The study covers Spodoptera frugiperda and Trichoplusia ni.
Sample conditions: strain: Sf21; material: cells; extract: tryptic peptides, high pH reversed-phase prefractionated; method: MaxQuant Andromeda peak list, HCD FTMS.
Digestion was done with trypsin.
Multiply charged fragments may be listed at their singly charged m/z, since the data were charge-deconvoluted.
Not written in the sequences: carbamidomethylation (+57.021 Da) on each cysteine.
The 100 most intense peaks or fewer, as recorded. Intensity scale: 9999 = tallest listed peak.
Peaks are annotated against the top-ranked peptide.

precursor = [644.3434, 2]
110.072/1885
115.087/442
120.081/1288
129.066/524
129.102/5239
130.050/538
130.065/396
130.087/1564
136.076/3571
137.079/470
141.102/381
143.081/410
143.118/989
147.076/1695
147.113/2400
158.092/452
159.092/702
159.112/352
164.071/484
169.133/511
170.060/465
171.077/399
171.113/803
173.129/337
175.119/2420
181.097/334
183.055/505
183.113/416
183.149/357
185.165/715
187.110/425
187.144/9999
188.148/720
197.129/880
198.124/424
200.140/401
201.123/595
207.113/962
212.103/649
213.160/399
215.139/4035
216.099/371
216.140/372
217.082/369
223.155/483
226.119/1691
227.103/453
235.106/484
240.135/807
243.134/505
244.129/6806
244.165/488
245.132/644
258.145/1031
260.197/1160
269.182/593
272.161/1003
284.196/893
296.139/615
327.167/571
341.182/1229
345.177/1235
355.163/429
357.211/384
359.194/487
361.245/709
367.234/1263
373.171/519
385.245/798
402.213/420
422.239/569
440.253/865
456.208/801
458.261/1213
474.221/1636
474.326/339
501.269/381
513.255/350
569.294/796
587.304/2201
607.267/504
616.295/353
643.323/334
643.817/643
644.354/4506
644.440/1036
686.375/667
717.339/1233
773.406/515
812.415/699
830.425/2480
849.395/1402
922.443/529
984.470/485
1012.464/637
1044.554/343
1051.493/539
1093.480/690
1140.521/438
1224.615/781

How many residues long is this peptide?
12 residues in total.

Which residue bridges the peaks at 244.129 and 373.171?
The gap equals 129.042 and corresponds to glutamate (E), which has a residue mass of 129.043.

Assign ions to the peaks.
y1 147.076
y2 244.129
y3 373.171
y4 501.269
y5 616.295
y6 717.339
y7 830.425
b2 215.139
b3 272.161
b4 359.194
b5 458.261
b10 1044.554
y1-H2O 129.066
y1-NH3 130.050
y2-H2O 226.119
y2-NH3 227.103
y3-H2O 355.163
y7-H2O 812.415
b2-H2O 197.129
b4-H2O 341.182
b5-H2O 440.253
a2 187.144
a3 244.165
int. LGS-H2O 240.135
int. LGS 258.145
int. TDK-H2O 327.167
int. TDK 345.177
int. LGSV 357.211
int. TDKE 474.221
a2 13C 188.148
b2 13C 216.140
y2 13C 245.132

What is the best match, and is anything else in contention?
1. TLGSVITDKEPQ, 99%

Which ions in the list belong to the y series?
y1, y2, y3, y4, y5, y6 and y7.